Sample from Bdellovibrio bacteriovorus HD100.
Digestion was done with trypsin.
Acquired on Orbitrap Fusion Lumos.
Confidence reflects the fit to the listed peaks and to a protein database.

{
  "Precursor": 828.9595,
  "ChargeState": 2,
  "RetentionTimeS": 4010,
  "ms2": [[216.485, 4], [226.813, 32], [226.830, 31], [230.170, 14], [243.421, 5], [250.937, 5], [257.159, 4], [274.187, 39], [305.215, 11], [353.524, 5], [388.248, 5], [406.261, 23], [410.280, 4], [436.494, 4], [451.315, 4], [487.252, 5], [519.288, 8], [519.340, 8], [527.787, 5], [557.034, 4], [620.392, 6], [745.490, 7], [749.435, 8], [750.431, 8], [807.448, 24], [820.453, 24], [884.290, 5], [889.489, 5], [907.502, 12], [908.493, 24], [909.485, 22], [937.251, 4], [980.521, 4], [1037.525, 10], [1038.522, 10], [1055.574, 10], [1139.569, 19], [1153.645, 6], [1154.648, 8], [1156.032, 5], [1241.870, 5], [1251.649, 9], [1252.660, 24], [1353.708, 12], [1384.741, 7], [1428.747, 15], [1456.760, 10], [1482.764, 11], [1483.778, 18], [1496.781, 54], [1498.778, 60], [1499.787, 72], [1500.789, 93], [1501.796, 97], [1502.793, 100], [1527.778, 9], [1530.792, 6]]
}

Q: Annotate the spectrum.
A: 274.187 [y(2)] | 1037.525 [y(9)] | 1251.649 [y(11)] | 406.261 [b(1)] | 519.340 [b(2)] | 620.392 [b(3)] | 749.435 [b(4)] | 907.502 [b(6)] | 1153.645 [b(8)] | 257.159 [y(2)-NH3] | 487.252 [y(4)-NH3] | 889.489 [b(6)-H2O] | 820.453 [parent-NH3(2+)] | 305.215 [tag ion] | 1038.522 [y(9) iso1] | 1154.648 [b(8) iso1]

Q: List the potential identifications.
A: [TMTpro]-TLTEGTFVTEVR (prob. 99%)

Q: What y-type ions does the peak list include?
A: y2, y9 and y11.

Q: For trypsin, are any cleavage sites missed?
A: There are none.

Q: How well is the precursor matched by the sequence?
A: Calculated m/z 828.9600 implies an error of -0.6 ppm.